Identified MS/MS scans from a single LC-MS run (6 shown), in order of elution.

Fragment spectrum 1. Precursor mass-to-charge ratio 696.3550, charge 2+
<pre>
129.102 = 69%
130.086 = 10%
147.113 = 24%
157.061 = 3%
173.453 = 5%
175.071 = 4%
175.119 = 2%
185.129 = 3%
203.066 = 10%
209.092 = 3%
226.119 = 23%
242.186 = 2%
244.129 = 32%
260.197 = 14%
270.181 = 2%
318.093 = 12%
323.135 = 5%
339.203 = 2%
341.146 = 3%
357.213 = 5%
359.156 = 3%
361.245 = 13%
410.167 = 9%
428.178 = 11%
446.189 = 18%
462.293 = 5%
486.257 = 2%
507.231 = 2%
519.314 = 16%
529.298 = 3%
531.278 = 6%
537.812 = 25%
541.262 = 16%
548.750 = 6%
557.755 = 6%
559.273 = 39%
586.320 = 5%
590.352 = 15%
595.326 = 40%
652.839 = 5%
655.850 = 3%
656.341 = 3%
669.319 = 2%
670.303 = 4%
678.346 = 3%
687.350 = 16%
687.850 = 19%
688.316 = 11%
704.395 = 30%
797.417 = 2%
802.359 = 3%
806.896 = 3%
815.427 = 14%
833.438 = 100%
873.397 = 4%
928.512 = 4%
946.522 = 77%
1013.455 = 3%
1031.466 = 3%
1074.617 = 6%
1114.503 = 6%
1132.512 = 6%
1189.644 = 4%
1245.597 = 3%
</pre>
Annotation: [(147.113, "y1 +K"), (260.197, "y2 +L"), (361.245, "y3 +T"), (462.293, "y4 +T"), (519.314, "y5 +G"), (590.352, "y6 +A"), (704.395, "y7 +N"), (833.438, "y8 +E"), (946.522, "y9 +I"), (1074.617, "y10 +K"), (537.812, "y10^2"), (1189.644, "y11 +D"), (595.326, "y11^2"), (652.839, "y12^2 +D"), (203.066, "b2 +SD"), (318.093, "b3 +D"), (446.189, "b4 +K"), (559.273, "b5 +I"), (688.316, "b6 +E"), (802.359, "b7 +N"), (873.397, "b8 +A"), (1031.466, "b10 +GT"), (1132.512, "b11 +T"), (1245.597, "b12 +L"), (129.102, "y1-H2O"), (130.086, "y1-NH3"), (242.186, "y2-H2O"), (815.427, "y8-H2O"), (928.512, "y9-H2O"), (529.298, "y10-NH3^2"), (586.320, "y11-H2O^2"), (428.178, "b4-H2O"), (541.262, "b5-H2O"), (670.303, "b6-H2O"), (1013.455, "b10-H2O"), (507.231, "b10-H2O^2"), (1114.503, "b11-H2O"), (557.755, "b11-H2O^2"), (175.071, "a2"), (531.278, "a5"), (687.350, "precursor-H2O^2"), (244.129, "int DK"), (357.213, "int DKI"), (359.156, "int DDK"), (486.257, "int DKIE"), (687.850, "precursor-H2O^2 13C")]
Potential peptides:
- SDDKIENAGTTLK (prob. 99%)
Mass error: +1.0 ppm
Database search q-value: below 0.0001
Measured neutral mass: 1390.695 Da

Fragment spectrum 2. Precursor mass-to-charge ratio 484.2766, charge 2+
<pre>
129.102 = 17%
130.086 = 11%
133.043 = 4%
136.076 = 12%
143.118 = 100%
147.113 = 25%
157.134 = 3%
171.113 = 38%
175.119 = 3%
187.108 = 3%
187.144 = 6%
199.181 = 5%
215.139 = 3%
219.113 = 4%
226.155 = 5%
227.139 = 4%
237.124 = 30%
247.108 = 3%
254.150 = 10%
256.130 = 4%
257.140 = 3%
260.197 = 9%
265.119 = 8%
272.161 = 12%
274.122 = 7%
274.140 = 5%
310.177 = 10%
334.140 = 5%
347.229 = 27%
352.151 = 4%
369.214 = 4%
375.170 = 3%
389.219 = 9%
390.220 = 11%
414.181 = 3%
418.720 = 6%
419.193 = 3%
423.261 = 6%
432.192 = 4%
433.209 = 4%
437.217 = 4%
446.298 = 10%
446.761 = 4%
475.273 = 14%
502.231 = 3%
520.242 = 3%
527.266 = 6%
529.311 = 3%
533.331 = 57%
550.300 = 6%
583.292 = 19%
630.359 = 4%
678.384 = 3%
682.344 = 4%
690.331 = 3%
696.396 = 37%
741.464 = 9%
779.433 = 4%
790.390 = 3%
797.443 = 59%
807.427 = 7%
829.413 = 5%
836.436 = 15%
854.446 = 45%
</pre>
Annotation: [(147.113, "y1 +K"), (260.197, "y2 +L"), (347.229, "y3 +S"), (446.298, "y4 +V"), (533.331, "y5 +S"), (696.396, "y6 +Y"), (797.443, "y7 +T"), (171.113, "b2 +GL"), (272.161, "b3 +T"), (129.102, "y1-H2O"), (130.086, "y1-NH3"), (215.139, "y4-NH3^2"), (678.384, "y6-H2O"), (779.433, "y7-H2O"), (390.220, "y7-H2O^2"), (446.761, "y8-H2O^2"), (254.150, "b3-H2O"), (143.118, "a2"), (475.273, "precursor-H2O^2"), (187.108, "int SV"), (237.124, "int TY-CO"), (247.108, "int TY-H2O"), (256.130, "int SVS-H2O"), (265.119, "int TY"), (274.140, "int SVS"), (334.140, "int TYS-H2O"), (352.151, "int TYS"), (136.076, "Imm-Y")]
Potential peptides:
- GLTYSVSLK (prob. 99%)
Mass error: +0.1 ppm
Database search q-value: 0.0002
Measured neutral mass: 966.539 Da
Apparently also in the isolation window: HADILLC[+57.0215]TGPVTR, 3+, precursor 484.93. Ions: y1 175.119, b4 437.217, y5 529.311, b5 550.300, y6 630.359, y7 790.390

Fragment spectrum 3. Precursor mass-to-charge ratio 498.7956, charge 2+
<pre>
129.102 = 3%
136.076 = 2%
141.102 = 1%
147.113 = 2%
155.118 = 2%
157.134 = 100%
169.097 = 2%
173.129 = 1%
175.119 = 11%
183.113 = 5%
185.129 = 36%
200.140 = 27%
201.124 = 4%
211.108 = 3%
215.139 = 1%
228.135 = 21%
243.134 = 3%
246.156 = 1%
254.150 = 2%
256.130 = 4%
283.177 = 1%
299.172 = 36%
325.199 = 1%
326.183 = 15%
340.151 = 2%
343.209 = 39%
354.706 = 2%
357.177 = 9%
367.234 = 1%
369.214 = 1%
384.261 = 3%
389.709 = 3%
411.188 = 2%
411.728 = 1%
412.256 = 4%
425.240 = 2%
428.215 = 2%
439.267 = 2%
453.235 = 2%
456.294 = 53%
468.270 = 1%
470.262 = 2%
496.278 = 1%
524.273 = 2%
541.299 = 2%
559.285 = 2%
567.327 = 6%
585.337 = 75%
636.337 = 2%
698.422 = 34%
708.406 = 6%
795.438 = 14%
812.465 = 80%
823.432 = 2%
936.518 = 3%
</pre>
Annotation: [(175.119, "y1 +R"), (246.156, "y2 +A"), (343.209, "y3 +P"), (456.294, "y4 +I"), (585.337, "y5 +E"), (698.422, "y6 +L"), (812.465, "y7 +N"), (185.129, "b2 +AI"), (299.172, "b3 +N"), (412.256, "b4 +L"), (541.299, "b5 +E"), (325.199, "y3-H2O"), (326.183, "y3-NH3"), (439.267, "y4-NH3"), (567.327, "y5-H2O"), (795.438, "y7-NH3"), (524.273, "b5-NH3"), (157.134, "a2"), (384.261, "a4"), (141.102, "int PA-CO"), (169.097, "int PA"), (200.140, "int IN-CO"), (215.139, "int LE-CO"), (228.135, "int IN"), (243.134, "int LE"), (357.177, "int NLE"), (470.262, "int INLE")]
Potential peptides:
- AINLEIPAR (prob. 99%)
Mass error: +0.3 ppm
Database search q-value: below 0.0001
Measured neutral mass: 995.577 Da

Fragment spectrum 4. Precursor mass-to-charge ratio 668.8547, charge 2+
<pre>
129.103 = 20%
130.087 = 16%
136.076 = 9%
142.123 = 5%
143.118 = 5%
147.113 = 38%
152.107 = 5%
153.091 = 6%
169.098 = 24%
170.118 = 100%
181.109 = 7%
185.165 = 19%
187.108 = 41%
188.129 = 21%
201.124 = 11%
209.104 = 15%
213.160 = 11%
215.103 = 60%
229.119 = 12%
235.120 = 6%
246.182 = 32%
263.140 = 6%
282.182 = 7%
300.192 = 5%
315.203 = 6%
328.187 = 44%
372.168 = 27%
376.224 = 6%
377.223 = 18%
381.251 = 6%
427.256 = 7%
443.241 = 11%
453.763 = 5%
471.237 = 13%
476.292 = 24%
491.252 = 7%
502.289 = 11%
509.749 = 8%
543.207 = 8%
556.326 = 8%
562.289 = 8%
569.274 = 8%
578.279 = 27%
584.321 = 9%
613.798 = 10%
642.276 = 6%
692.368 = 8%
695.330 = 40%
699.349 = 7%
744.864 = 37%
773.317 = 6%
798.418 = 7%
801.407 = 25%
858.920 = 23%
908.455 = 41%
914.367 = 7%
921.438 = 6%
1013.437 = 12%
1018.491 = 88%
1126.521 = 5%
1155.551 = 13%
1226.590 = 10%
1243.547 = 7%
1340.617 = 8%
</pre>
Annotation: [(147.113, "y1 +K"), (315.203, "y3 +PA"), (453.763, "y8^2"), (502.289, "y9^2 +P"), (129.103, "y1-H2O"), (130.087, "y1-NH3"), (201.124, "y2-NH3")]
Potential peptides:
- AFDPHNILNPAK (prob. 90%)
Mass error: +1.0 ppm
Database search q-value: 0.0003
Measured neutral mass: 1335.695 Da

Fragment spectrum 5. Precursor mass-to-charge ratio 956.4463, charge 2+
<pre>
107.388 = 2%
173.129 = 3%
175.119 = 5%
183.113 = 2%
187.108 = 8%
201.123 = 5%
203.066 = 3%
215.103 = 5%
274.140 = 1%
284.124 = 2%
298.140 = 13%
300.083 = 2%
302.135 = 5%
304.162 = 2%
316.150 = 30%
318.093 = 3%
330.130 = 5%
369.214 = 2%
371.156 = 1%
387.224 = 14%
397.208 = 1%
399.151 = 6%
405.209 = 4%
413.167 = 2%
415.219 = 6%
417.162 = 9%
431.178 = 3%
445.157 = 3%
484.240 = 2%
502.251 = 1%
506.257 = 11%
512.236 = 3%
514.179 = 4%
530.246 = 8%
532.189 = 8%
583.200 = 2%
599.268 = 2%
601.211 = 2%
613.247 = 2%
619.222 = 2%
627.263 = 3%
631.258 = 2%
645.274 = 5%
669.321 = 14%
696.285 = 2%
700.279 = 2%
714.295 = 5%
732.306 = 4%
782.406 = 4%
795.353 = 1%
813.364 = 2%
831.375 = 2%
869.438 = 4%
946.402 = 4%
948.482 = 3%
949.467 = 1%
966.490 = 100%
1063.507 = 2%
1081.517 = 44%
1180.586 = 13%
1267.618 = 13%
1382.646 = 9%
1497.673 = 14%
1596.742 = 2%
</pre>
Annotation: [(175.119, "y1 +R"), (304.162, "y2 +E"), (405.209, "y3 +T"), (506.257, "y4 +T"), (669.321, "y5 +Y"), (782.406, "y6 +L"), (869.438, "y7 +S"), (966.490, "y8 +P"), (1081.517, "y9 +D"), (1180.586, "y10 +V"), (1267.618, "y11 +S"), (1382.646, "y12 +D"), (1497.673, "y13 +D"), (1596.742, "y14 +V"), (201.123, "b2 +LS"), (316.150, "b3 +D"), (415.219, "b4 +V"), (530.246, "b5 +D"), (645.274, "b6 +D"), (732.306, "b7 +S"), (831.375, "b8 +V"), (946.402, "b9 +D"), (948.482, "y8-H2O"), (949.467, "y8-NH3"), (1063.507, "y9-H2O"), (183.113, "b2-H2O"), (298.140, "b3-H2O"), (397.208, "b4-H2O"), (512.236, "b5-H2O"), (627.263, "b6-H2O"), (714.295, "b7-H2O"), (813.364, "b8-H2O"), (173.129, "a2"), (387.224, "a4"), (502.251, "a5"), (187.108, "int SV"), (203.066, "int SD"), (215.103, "int DV"), (284.124, "int SDV-H2O"), (300.083, "int DDS-H2O"), (302.135, "int SDV"), (318.093, "int DDS"), (330.130, "int DVD"), (417.162, "int SDVD"), (445.157, "int DVDD")]
Potential peptides:
- LSDVDDSVDPSLYTTER (prob. 99%)
Mass error: +1.8 ppm
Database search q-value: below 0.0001
Measured neutral mass: 1910.878 Da

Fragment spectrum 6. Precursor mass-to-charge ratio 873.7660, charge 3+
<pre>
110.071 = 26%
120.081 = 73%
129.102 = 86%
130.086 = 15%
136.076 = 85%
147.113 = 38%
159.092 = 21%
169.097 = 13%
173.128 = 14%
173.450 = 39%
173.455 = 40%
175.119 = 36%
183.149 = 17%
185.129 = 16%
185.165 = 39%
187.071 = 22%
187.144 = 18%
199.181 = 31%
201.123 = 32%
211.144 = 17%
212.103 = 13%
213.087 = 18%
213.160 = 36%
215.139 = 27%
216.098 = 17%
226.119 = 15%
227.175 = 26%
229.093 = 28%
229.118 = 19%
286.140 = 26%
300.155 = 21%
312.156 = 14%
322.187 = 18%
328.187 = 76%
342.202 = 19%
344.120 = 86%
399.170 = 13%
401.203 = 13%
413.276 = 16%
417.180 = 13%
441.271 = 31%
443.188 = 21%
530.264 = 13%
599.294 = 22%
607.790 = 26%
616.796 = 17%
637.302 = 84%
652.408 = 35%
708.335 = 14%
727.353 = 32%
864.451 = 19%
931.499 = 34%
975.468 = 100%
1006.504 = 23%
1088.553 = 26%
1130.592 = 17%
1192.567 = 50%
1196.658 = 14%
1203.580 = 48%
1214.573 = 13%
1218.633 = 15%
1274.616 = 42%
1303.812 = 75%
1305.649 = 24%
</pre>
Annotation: [(175.119, "y1 +R"), (322.187, "y2 +F"), (599.294, "y4 +NY"), (727.353, "y5 +Q"), (975.468, "y7 +TF"), (1088.553, "y8 +I"), (1203.580, "y9 +D"), (1274.616, "y10 +A"), (187.071, "b2 +EG"), (286.140, "b3 +V"), (417.180, "b4 +M"), (530.264, "b5 +I"), (616.796, "b11^2"), (399.170, "b4-H2O"), (1214.573, "b11-H2O"), (607.790, "b11-H2O^2"), (300.155, "int LAD"), (401.203, "int TLAD"), (120.081, "Imm-F"), (136.076, "Imm-Y")]
Potential peptides:
- EGVMIKEESQTLADITFQNYFR (prob. 99%)
Mass error: +2.9 ppm
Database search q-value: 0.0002
Measured neutral mass: 2618.276 Da

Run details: Organisms in this study: Sulfurospirillum multivorans and Sulfurospirillum cavolei NBRC 109482. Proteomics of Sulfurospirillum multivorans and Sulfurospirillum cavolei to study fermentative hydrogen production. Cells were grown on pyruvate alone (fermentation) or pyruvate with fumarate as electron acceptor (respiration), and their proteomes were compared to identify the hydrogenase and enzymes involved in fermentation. Experimental condition: material: cells; extract: crude extract, short SDS gel cleanup. Proteins were cut into peptides with trypsin. The mass spectrometer used was Orbitrap Fusion, with HCD as the fragmentation method.